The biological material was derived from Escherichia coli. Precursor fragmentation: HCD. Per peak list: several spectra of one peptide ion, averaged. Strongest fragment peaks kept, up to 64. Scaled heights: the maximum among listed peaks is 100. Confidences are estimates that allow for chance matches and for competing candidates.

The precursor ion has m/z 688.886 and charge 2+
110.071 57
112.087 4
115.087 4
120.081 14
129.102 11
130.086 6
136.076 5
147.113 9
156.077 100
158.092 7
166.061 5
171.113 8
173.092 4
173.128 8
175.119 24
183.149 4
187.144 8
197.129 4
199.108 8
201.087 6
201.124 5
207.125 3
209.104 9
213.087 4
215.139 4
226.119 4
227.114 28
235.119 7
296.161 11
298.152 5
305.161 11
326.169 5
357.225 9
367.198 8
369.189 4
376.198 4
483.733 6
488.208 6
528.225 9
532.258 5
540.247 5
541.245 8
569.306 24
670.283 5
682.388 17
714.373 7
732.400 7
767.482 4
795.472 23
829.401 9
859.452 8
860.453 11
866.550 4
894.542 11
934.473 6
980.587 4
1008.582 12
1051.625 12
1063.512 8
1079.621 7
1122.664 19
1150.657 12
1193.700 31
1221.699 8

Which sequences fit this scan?
SIRPDIIVNAAAH (prob. 99%)

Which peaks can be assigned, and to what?
immonium H at 110.071, immonium R-NH3 at 112.087, y1 at 156.077, a2 at 173.128, b2 at 201.124, y2-H2O at 209.104, int PD at 213.087, y2 at 227.114, y3 at 298.152, int PDI at 326.169, b3 at 357.225, y4 at 369.189, b5 at 569.306, b6 at 682.388, a7 at 767.482, b7 at 795.472, a8 at 866.550, b8 at 894.542, a9 at 980.587, b9 at 1008.582, a10 at 1051.625, b10 at 1079.621, a11 at 1122.664, b11 at 1150.657, a12 at 1193.700, b12 at 1221.699